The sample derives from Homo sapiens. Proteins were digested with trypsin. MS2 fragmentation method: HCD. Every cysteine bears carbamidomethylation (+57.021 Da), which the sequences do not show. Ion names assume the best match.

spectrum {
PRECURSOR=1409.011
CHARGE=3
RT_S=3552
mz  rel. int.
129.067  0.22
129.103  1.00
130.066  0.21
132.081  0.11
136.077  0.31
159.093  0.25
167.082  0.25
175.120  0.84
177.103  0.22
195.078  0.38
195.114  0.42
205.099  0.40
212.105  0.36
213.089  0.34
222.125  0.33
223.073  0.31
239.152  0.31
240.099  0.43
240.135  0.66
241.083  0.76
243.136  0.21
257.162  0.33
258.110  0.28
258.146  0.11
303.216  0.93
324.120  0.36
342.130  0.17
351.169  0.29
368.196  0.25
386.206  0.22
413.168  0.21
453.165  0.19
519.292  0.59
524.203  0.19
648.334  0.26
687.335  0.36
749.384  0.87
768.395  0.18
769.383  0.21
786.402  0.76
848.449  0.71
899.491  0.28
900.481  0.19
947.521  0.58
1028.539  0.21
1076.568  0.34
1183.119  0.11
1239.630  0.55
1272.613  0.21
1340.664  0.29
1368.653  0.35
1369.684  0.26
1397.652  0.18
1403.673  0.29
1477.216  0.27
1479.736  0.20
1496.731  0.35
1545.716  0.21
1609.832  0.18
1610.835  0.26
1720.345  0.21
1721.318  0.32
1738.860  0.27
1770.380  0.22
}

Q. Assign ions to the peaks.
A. 175.12 is y1 +R; 303.22 is y2 +K; 519.29 is y4 +SE; 648.33 is y5 +E; 749.38 is y6 +T; 848.45 is y7 +V; 947.52 is y8 +V; 1076.57 is y9 +E; 1239.63 is y10 +Y; 1496.73 is y12 +QE; 1609.83 is y13 +L; 1738.86 is y14 +E; 1340.66 is y21(2+); 1477.22 is y24(2+) +SAD; 257.16 is b2 +KQ; 386.21 is b3 +E; 687.34 is b6 +ETA; 786.40 is b7 +V; 899.49 is b8 +L; 1028.54 is b9 +E; 1272.61 is b11 +ED; 1545.72 is b14 +SAD; 239.15 is b2-H2O; 240.14 is b2-NH3; 368.20 is b3-H2O; 768.40 is b7-H2O; 769.38 is b7-NH3; 240.10 is int. QE-H2O; 243.14 is int. LE; 258.11 is int. QE; 258.15 is int. EK; 136.08 is immonium Y; 159.09 is immonium W; 1610.84 is y13 isotope

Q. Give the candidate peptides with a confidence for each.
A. KQEETAVLEEDSADWEKELQQELQEYEVVTESEKR, 0.99

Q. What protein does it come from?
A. Synapse-associated protein 1 (SYAP1, Q96A49), residues 302 to 336.